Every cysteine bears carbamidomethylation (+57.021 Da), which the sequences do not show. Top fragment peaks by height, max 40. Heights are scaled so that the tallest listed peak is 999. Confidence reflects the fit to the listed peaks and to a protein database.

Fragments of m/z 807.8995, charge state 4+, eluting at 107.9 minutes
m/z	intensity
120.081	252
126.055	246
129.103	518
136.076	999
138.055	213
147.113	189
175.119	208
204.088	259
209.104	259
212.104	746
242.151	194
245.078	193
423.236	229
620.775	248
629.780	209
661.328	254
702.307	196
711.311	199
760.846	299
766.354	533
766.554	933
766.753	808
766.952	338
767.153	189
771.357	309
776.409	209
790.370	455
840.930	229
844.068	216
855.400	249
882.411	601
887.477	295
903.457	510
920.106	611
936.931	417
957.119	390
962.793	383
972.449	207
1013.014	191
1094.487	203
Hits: {"ASALQLDSSDTDTKDEPDRQPAPAWTSVAR": "highly likely"}
Calculated monoisotopic mass: 3227.5331 Da; Mass error: +11.1 ppm; Explained intensity: 26%; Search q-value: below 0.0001; Precursor neutral mass: 3227.569 Da; Residues the ladder does not order: A1-L4, S8-D12, T13-D15, P17-A22, P23-A29
Identified fragments: 175.12 y1, 887.48 y8, 776.41 y14++, 840.93 y15++, 1013.01 y18++, 844.07 y23+++, 882.41 y24+++, 920.11 y25+++, 962.79 y26+++, 212.10 b3-H2O

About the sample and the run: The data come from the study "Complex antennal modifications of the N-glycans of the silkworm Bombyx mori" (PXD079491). This sample is of Bombyx mori origin. Conditions of this sample: extract: HILIC glycopeptide enrichment, trypsin in-solution digest. Enzymatic digestion was performed using trypsin. MS instrument: Q Exactive HF | fragmentation: HCD.